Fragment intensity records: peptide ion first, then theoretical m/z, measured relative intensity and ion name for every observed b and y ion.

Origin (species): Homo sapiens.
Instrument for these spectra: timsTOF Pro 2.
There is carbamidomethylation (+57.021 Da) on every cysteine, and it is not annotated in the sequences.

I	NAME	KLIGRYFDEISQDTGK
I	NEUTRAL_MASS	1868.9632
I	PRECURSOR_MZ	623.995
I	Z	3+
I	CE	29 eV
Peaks
mass 305.182; rel 568; annotation y3
mass 374.695; rel 999; annotation y7 2+
mass 548.267; rel 562; annotation y5
mass 561.801; rel 610; annotation b9 2+
mass 570.264; rel 341; annotation y10 2+
mass 618.343; rel 838; annotation b10 2+
mass 635.299; rel 502; annotation y6
mass 748.384; rel 526; annotation y7
mass 758.357; rel 754; annotation y13 2+
mass 783.402; rel 742; annotation b13 2+
mass 814.899; rel 490; annotation y14 2+
mass 871.441; rel 180; annotation y15 2+
mass 877.426; rel 305; annotation y8
mass 992.453; rel 257; annotation y9
mass 1235.678; rel 90; annotation b10
//

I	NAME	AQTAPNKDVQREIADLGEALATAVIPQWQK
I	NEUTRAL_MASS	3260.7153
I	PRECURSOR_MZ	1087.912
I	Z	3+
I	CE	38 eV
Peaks
mass 589.309; rel 184; annotation y4
mass 686.362; rel 999; annotation y5
mass 726.384; rel 588; annotation b13 2+
mass 799.446; rel 429; annotation y6
mass 819.416; rel 521; annotation b15 2+
mass 968.990; rel 539; annotation b18 2+
mass 969.552; rel 552; annotation y8
mass 1027.052; rel 631; annotation y19 2+
mass 1061.050; rel 588; annotation b20 2+
mass 1070.599; rel 61; annotation y9
mass 1096.569; rel 61; annotation b21 2+
mass 1141.636; rel 484; annotation y10
mass 1182.611; rel 484; annotation b23 2+
mass 1232.146; rel 613; annotation b24 2+
mass 1288.688; rel 656; annotation b25 2+
mass 1511.822; rel 288; annotation y14
//

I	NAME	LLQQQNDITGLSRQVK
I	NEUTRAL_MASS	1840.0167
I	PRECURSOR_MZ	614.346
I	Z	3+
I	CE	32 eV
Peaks
mass 355.234; rel 394; annotation b3
mass 374.240; rel 460; annotation y3
mass 444.767; rel 771; annotation y8 2+
mass 501.309; rel 493; annotation y9 2+
mass 679.873; rel 477; annotation y12 2+
mass 743.902; rel 999; annotation y13 2+
mass 787.478; rel 501; annotation y7
mass 807.932; rel 647; annotation y14 2+
mass 840.421; rel 340; annotation b7
mass 864.474; rel 199; annotation y15 2+
mass 888.526; rel 369; annotation y8
mass 1001.610; rel 270; annotation y9
mass 1230.680; rel 149; annotation y11
//

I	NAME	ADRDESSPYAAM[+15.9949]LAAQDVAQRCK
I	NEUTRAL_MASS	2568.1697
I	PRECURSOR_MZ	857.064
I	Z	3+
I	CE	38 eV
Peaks
mass 511.215; rel 615; annotation b9 2+
mass 546.733; rel 530; annotation b10 2+
mass 587.242; rel 493; annotation b5
mass 591.303; rel 493; annotation y4
mass 655.770; rel 999; annotation b12 2+
mass 674.274; rel 627; annotation b6
mass 712.312; rel 256; annotation b13 2+
mass 747.830; rel 774; annotation b14 2+
mass 761.306; rel 250; annotation b7
mass 761.409; rel 183; annotation y6
mass 856.416; rel 585; annotation y15 2+
mass 876.436; rel 347; annotation y7
mass 1075.531; rel 463; annotation y9
mass 1163.496; rel 323; annotation b11
mass 1310.532; rel 262; annotation b12
//